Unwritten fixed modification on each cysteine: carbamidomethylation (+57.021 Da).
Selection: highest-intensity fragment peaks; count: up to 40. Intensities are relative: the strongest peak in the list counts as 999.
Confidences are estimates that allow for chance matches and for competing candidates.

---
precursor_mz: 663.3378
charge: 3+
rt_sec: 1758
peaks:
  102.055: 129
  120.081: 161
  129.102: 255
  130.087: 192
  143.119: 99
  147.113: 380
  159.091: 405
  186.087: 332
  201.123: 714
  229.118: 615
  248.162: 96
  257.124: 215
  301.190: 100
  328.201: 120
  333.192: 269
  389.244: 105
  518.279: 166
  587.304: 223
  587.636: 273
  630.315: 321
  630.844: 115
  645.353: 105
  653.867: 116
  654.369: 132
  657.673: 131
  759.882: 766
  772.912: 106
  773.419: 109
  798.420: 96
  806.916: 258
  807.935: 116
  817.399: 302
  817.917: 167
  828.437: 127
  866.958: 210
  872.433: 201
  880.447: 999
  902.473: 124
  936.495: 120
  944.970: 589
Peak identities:
102.055: immonium E
120.081: immonium F
129.102: y1-H2O
130.087: y1-NH3
147.113: y1
159.091: immonium W
186.087: int(GQ)
201.123: a2
229.118: b2
333.192: y2
518.279: y4
587.304: y15³⁺
587.636: y15³⁺ 13C
630.315: y16³⁺
806.916: y14²⁺
880.447: y15²⁺
944.970: y16²⁺
Best match: VEFNIRKPNEGADGQWK
Match confidence: fairly high
Mods: none
Monoisotopic mass: 1986.9912 Da
Backbone bonds with an ion: 6 of 16
Source protein: SERPINE1 mRNA-binding protein 1 (SERBP1, Q8NC51)
Residues: 304-320
Species: Homo sapiens
Measured neutral mass: 1986.992 Da

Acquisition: Sample: Homo sapiens. The digesting enzyme was trypsin. The fragmentation method was HCD.